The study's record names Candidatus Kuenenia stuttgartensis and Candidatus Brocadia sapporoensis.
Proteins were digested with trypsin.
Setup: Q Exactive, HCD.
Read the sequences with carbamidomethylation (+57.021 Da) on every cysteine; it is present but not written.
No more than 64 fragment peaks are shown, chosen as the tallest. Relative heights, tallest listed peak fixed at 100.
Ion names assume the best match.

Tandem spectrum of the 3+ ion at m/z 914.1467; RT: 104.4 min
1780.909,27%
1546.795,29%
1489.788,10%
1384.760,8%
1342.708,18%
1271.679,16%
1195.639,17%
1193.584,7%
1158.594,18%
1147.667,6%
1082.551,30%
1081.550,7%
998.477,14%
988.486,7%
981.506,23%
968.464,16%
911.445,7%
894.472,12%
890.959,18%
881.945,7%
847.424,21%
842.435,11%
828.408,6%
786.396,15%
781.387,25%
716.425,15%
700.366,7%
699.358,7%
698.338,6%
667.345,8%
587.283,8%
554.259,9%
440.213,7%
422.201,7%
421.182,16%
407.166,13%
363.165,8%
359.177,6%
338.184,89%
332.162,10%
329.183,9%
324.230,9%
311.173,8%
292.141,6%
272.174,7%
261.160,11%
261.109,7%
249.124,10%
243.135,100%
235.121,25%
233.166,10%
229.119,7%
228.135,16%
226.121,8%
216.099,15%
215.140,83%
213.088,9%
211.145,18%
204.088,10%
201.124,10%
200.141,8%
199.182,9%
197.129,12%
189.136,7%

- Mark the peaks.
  {"y2": 338.184, "y4": 554.259, "y5": 667.345, "y6": 781.387, "y7": 894.472, "y8": 981.506, "y9": 1082.551, "y10": 1195.639, "y11": 1342.708, "y12": 1489.788, "y13": 1546.795, "y14++": 842.435, "y15": 1780.909, "y15++": 890.959, "b2": 243.135, "y15-H2O++": 881.945, "b6-H2O": 700.366, "a2": 215.140, "internal IN-CO": 200.141, "internal SI": 201.124, "internal NT": 216.099, "internal IN": 228.135, "internal FL-CO": 233.166, "internal PH": 235.121, "internal TF": 249.124, "internal FL": 261.160, "internal PHG": 292.141, "internal INT-H2O": 311.173, "internal INT": 329.183, "internal NTF": 363.165, "internal EPHG": 421.182}

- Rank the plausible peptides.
  LEINTFLEPHGFFLTSINLTDYR
How sure: 90%

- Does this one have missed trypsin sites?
  Missed sites: 0.

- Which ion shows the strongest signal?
  Ion b2 is the peak at m/z 243.135: the first 2 residues (LE), charge 1+.